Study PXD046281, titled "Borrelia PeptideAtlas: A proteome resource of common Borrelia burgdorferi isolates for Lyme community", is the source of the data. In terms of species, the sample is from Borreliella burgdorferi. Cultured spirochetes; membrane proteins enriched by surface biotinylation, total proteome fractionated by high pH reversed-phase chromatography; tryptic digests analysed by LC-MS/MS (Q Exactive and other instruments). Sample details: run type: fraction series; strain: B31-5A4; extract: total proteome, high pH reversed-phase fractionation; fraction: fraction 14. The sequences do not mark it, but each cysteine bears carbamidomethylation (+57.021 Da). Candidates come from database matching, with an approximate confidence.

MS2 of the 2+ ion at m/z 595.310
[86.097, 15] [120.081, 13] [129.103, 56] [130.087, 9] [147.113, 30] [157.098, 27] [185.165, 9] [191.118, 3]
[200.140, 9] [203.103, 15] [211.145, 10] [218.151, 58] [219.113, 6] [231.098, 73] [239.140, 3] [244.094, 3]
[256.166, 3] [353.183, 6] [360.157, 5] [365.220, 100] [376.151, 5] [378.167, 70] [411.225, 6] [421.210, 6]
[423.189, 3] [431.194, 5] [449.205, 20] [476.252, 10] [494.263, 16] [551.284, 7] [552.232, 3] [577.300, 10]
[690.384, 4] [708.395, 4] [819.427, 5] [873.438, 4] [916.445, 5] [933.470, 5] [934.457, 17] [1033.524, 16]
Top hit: no reliable match
Measured neutral mass: 1188.605 Da